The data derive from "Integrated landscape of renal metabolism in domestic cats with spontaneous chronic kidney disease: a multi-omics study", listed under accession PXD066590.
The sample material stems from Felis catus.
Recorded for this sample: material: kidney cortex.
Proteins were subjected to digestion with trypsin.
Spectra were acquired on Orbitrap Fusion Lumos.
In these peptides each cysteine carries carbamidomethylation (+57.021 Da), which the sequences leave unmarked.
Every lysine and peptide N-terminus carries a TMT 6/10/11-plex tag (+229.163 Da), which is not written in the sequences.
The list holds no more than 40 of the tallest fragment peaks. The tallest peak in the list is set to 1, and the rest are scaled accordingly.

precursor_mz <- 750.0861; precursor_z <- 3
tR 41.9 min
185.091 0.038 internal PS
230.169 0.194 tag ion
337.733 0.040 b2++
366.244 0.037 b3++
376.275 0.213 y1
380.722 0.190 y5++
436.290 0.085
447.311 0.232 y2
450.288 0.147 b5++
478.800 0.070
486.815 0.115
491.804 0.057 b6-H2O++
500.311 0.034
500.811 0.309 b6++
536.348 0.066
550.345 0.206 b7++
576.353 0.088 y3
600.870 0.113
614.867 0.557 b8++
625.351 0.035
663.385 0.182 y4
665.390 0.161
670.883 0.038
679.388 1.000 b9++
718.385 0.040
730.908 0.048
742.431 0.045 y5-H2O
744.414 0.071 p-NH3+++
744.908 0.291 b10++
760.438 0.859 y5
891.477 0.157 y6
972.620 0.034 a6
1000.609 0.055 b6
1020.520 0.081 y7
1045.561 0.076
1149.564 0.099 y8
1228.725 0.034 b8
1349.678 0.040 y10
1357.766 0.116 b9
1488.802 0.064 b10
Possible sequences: {"SKGPATVEEMPSEAK": "firm, 99%"}
Modifications: only the fixed ones | Elemental formula: C89[13C]12H169N20[15N]3O31S | Source protein: PDZ domain-containing protein (GIPC2, A0ABI7XIZ9) | Location: 229-243 | Species: Felis catus | Precursor neutral mass: 2247.236 Da